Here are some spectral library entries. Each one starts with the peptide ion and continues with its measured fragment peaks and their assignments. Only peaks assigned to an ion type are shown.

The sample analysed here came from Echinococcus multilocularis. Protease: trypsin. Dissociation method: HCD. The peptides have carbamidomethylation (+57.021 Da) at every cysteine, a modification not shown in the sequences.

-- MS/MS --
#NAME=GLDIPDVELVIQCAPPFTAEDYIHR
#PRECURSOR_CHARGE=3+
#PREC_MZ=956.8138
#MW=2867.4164
|m/z|relative abundance|label|
|---:|---:|---:|
|1817.843|6|y15|
|1704.762|7|y14|
|1687.773|2|y14-NH3|
|1576.738|9|y13|
|1416.669|8|y12|
|1345.653|53|y11|
|1328.622|4|y11-NH3|
|1248.615|15|y10|
|1151.541|5|y9|
|1051.551|3|b10|
|1004.482|11|y8|
|934.495|2|b9-H2O|
|909.427|3|y15++|
|903.433|8|y7|
|832.386|3|y6|
|814.394|2|y6-H2O|
|703.349|4|y5|
|673.331|37|y11++|
|653.351|29|internal PDVELV|
|624.805|5|y10++|
|588.325|13|y4|
|554.283|34|internal PDVEL|
|473.218|2|internal IQCA|
|457.231|3|internal DVEL|
|443.229|2|internal PPFT|
|441.199|23|internal DIPD|
|425.262|2|y3|
|402.182|3|internal IQC|
|399.226|6|b4|
|371.228|16|a4|
|342.203|7|internal LDI|
|341.219|2|internal VIQ|
|326.169|3|internal DIP|
|286.140|100|b3|
|243.133|4|internal EL|
|242.150|8|internal IQ|
|232.075|2|internal CA|
|229.118|8|internal LD|
|215.139|3|internal EL-CO|
|214.155|5|internal IQ-CO|
|213.160|2|internal LV|
|213.087|15|internal PD|
|201.123|27|internal LD-CO|
Certainty: 0.98

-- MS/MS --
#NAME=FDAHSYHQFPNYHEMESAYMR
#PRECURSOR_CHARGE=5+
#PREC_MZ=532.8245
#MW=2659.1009
|m/z|relative abundance|label|
|---:|---:|---:|
|1133.478|10|b9|
|986.408|9|b8|
|858.351|13|b7|
|754.322|12|b12++|
|672.791|14|b11++|
|627.293|12|y5|
|592.252|22|b14+++ M+1|
|591.921|18|b14+++|
|558.237|7|b5|
|548.903|9|b13+++|
|540.256|17|y4|
|493.711|35|b8++|
|469.223|100|y3|
|452.198|9|y3-NH3|
|306.159|76|y2|
|289.132|15|y2-NH3|
|263.103|22|b2|
|235.113|19|y3++|
Certainty: 0.90

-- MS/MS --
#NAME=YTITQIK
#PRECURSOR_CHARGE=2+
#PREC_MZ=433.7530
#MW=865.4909
|m/z|relative abundance|label|
|---:|---:|---:|
|703.438|8|y6|
|602.388|12|y5|
|584.373|2|y5-H2O|
|489.302|16|y4|
|471.294|2|y4-H2O|
|444.246|2|internal TITQ|
|388.254|3|y3|
|371.232|4|y3-NH3|
|370.245|4|y3-H2O|
|343.197|7|internal ITQ|
|325.186|8|internal ITQ-H2O|
|265.120|7|b2|
|260.196|9|y2|
|247.109|4|b2-H2O|
|237.123|21|a2|
|147.112|9|y1|
|136.076|100|imm(Y)|
|130.087|5|y1-NH3|
|129.102|15|y1-H2O|
|101.071|12|imm(Q)|
|86.097|83|imm(L/I)|
|84.081|12|imm(K-NH3)|
|84.045|9|imm(Q-NH3)|
|74.061|4|imm(T)|
Certainty: 0.99

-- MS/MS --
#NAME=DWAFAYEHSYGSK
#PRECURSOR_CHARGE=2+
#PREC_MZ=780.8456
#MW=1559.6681
|m/z|relative abundance|label|
|---:|---:|---:|
|1259.567|8|y11|
|1188.533|10|y10|
|1041.460|15|y9|
|970.418|13|y8|
|807.355|7|y7|
|678.323|12|y6|
|591.259|5|b5|
|541.259|10|y5|
|373.150|19|b3|
|302.113|50|b2|
|284.102|14|b2-H2O|
|274.118|45|a2|
|159.092|100|imm(W)|
|147.113|26|y1|
|136.076|13|imm(Y)|
|130.086|15|y1-NH3|
|129.102|38|y1-H2O|
|120.081|22|imm(F)|
|110.072|25|imm(H)|
Certainty: 0.90

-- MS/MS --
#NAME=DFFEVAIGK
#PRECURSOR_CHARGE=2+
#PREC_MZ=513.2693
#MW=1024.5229
|m/z|relative abundance|label|
|---:|---:|---:|
|763.430|12|y7|
|616.365|11|y6|
|487.326|12|y5|
|447.221|10|internal FEVA|
|388.256|10|y4|
|376.187|11|internal FEV|
|317.218|16|y3|
|300.155|9|internal EVA|
|284.197|8|internal VAI|
|277.118|14|internal FE|
|263.102|18|b2|
|249.122|8|internal FE-CO|
|244.165|3|y5++|
|235.108|100|a2|
|229.118|3|internal EV|
|204.134|28|y2|
|201.123|4|internal EV-CO|
|186.124|6|y2-H2O|
|185.128|24|internal AI|
|171.112|3|internal VA|
|157.134|25|internal AI-CO|
|147.113|13|y1|
|143.118|3|internal VA-CO|
|130.086|8|y1-NH3|
|129.102|20|y1-H2O|
|120.081|91|imm(F)|
|102.056|11|imm(E)|
|88.040|5|a1|
|86.097|60|imm(L/I)|
|84.081|17|imm(K-NH3)|
|84.045|10|imm(E-H2O)|
|72.082|22|imm(V)|
Certainty: 0.99

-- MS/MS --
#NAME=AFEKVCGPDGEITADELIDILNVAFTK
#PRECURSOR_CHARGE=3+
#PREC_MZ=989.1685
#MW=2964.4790
|m/z|relative abundance|label|
|---:|---:|---:|
|1490.787|11|y13|
|1375.793|12|y12|
|1303.588|25|b12|
|1246.730|25|y11|
|1190.520|45|b11|
|1133.655|79|y10|
|1020.575|100|y9|
|905.542|31|y8|
|792.471|56|y7|
|735.348|42|b6|
|703.323|11|b13++ M+1|
|702.817|10|b13++|
|679.377|68|y6|
|595.765|13|b11++|
|575.318|32|b5|
|565.336|43|y5|
|557.311|9|b5-H2O|
|476.252|13|b4|
|471.245|10|internal DELI|
|466.266|64|y4|
|456.242|20|internal DILN|
|429.197|9|internal ADEL|
|399.153|16|internal PDGE|
|398.241|9|internal LNVA|
|395.228|57|y3|
|358.159|23|internal DEL|
|348.155|15|b3|
|342.202|25|internal LID|
|341.219|9|internal ILN|
|316.114|21|internal ADE|
|300.156|57|internal GEI|
|288.119|34|internal TAD|
|285.156|15|internal NVA|
|270.109|18|internal GPD|
|248.161|51|y2|
|219.113|28|b2|
Certainty: 0.99